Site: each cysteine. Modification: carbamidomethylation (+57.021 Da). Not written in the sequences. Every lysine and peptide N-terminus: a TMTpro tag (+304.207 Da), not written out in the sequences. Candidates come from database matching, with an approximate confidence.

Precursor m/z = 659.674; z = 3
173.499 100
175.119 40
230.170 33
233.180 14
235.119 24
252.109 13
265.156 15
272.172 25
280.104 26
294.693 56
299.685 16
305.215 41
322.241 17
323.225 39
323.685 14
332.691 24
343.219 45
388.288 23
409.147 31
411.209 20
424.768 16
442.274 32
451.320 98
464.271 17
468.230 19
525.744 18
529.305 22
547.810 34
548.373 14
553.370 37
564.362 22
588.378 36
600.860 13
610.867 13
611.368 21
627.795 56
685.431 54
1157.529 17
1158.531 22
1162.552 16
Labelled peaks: y1 = 451.320 | y2 = 588.378 | y2^2 = 294.693 | y3 = 685.431 | y3^2 = 343.219 | y6^2 = 464.271 | b1 = 442.274 | b2 = 529.305 | b2^2 = 265.156 | b4^2 = 411.209 | b5^2 = 468.230 | b6^2 = 525.744 | intact tag = 305.215
Assignment: HSYENDGGQPHK - 99%
Calculated monoisotopic mass: 1975.9997 Da
Explained intensity: 40%
Protein match: Nuclear cap-binding protein subunit 1 (Ncbp1, Q56A27)
Protein's organism: Rattus norvegicus
Precursor neutral mass: 1976.000 Da
Residues whose order the peaks leave open: Y3-E4, G7-Q9

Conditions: The analysed material came from Rattus norvegicus. Recorded for this sample: material: whole brain. The proteins were cleaved with trypsin. Recorded with HCD fragmentation (instrument: Orbitrap Fusion).